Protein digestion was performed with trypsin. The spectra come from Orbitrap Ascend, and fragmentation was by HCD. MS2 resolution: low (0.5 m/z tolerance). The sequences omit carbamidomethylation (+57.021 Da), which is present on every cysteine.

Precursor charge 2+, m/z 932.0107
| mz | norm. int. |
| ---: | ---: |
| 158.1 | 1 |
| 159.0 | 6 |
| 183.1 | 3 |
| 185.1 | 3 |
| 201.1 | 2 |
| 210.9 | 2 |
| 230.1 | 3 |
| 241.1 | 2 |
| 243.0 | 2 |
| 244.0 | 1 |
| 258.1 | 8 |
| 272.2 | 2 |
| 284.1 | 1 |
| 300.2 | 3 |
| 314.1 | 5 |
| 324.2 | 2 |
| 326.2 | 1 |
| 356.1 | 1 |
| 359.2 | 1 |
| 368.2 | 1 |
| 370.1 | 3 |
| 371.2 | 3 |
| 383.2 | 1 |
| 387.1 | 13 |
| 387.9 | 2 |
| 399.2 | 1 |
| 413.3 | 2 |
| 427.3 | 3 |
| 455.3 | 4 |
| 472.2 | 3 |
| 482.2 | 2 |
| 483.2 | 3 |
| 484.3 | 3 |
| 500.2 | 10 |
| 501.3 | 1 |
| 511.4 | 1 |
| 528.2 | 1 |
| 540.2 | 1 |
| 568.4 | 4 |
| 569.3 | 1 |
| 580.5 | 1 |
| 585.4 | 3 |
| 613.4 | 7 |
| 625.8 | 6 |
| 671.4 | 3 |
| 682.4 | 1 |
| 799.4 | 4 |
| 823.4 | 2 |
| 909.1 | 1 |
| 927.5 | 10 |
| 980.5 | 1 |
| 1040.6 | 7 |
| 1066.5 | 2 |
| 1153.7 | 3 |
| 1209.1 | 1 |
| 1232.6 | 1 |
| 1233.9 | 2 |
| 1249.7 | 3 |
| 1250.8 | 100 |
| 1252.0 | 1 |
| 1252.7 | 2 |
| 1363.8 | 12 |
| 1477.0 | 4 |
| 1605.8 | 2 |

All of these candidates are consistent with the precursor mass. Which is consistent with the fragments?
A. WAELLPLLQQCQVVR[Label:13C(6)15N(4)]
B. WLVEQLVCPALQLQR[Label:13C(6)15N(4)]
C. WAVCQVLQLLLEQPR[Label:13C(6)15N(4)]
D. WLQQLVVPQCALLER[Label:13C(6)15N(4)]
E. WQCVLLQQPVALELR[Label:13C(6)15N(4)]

WAELLPLLQQCQVVR[Label:13C(6)15N(4)], option A.

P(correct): 0.99
Peak annotations: y1 185.1, a2 230.1, b2 258.1, a3 359.2, b3 387.1, b3+i 387.9, a4 472.2, b4-NH3 483.2, b4 500.2, b4+i 501.3, y4 511.4, a5 585.4, b5 613.4, y10^2 625.8, y5 671.4, y6 799.4, y7 927.5, y8 1040.6, y9 1153.7, y10 1250.8, y11 1363.8, y12 1477.0